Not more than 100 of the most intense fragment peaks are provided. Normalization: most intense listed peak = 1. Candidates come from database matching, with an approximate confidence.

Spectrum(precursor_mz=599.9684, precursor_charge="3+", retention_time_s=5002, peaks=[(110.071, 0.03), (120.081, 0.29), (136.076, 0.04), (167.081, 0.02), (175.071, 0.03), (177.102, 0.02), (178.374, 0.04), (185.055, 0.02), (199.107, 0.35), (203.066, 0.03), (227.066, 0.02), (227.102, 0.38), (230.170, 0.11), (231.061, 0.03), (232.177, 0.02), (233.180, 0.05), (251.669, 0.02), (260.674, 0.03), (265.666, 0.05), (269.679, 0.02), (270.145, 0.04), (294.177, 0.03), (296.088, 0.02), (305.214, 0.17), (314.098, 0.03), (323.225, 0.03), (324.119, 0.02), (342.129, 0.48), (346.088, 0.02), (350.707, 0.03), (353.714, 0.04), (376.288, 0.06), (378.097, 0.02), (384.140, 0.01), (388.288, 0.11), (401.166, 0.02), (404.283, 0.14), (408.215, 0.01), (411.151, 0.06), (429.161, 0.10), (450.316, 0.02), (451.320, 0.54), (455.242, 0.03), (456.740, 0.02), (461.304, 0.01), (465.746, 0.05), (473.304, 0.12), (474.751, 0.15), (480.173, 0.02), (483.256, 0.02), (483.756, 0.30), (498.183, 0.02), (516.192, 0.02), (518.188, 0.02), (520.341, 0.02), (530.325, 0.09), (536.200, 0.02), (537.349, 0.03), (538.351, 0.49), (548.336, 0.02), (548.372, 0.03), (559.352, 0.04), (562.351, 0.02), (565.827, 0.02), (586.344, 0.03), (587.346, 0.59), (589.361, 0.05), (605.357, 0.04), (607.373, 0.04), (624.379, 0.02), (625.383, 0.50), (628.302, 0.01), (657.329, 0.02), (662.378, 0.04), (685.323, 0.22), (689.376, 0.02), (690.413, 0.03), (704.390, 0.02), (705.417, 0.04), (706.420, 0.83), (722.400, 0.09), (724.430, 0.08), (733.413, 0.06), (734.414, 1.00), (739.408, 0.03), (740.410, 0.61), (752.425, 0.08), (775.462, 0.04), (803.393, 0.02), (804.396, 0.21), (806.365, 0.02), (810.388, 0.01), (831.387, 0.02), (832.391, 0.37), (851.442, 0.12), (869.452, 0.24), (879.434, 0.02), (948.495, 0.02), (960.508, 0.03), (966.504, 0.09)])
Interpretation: [TMTpro]-VS[Phospho]GGFPEDSSK[TMTpro] - 99%
Modified residues: a TMTpro tag on the N-terminus, phosphorylation on S2 and a TMTpro tag on K11; Precursor error: -0.5 ppm; Share of listed intensity explained: 74%; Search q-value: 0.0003; Organism: Mus musculus; Residues the ladder does not order: S2-G3
Fragment assignments: [(734.414, "b5-H3PO4"), (740.410, "y4"), (587.346, "b4-H3PO4"), (451.320, "y1"), (625.383, "y3"), (538.351, "y2"), (342.129, "internal PED"), (227.102, "internal PE"), (832.391, "b5"), (199.107, "internal PE-CO"), (483.756, "y6++"), (120.081, "F immonium"), (869.452, "y5"), (685.323, "b4"), (804.396, "a5"), (305.214, "whole tag"), (474.751, "y6-H2O++"), (404.283, "b1"), (851.442, "y5-H2O"), (473.304, "b2-H3PO4"), (429.161, "internal PEDS"), (966.504, "y6"), (722.400, "y4-H2O"), (530.325, "b3-H3PO4"), (376.288, "a1"), (607.373, "y3-H2O"), (203.066, "internal DS"), (260.674, "y2-H2O++"), (960.508, "b7-H3PO4"), (175.071, "internal SS"), (520.341, "y2-H2O"), (269.679, "y2++"), (324.119, "internal PED-H2O"), (948.495, "y6-H2O"), (185.055, "internal DS-H2O"), (516.192, "internal PEDSS"), (657.329, "a4"), (628.302, "b3")]

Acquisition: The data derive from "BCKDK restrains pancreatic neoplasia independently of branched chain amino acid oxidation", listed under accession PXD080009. The sample was taken from Mus musculus. For digestion, trypsin was used. Instrument: Orbitrap Fusion Lumos (fragmentation by HCD).